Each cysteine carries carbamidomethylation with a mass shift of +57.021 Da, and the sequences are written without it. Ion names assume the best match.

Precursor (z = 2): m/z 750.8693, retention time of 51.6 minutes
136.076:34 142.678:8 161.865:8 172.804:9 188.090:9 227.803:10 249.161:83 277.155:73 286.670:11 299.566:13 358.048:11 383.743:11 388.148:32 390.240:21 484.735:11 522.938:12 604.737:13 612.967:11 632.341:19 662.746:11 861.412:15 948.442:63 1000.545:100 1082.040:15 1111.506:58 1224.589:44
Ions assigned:
| m/z | ion |
|---|---|
| 249.16 | a2+ |
| 277.16 | b2+ |
| 948.44 | y8+ |
| 1111.51 | y9+ |
| 1224.59 | y10+ |
| 136.08 | Y immonium |
| 390.24 | b3+ |
| 632.34 | y5+ |
| 861.41 | y7+ |
Candidate: LYLYSNDETLNR
Confidence in the match: 90%
Mods: none | Calculated monoisotopic mass: 1499.7256 Da | Error: -1.0 ppm | Bond coverage: 5 of 11 | Protein match: Uncharacterized protein (PBANKA_0717200, A0A509AMW8) | Order not shown by the fragments: L1-Y2, N6-D7, E8-R12

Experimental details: In terms of species, the sample is from Plasmodium berghei ANKA. Recorded for this sample: strain: ANKA. Enzymatic digestion was performed using trypsin. Data were collected on Orbitrap Fusion Lumos.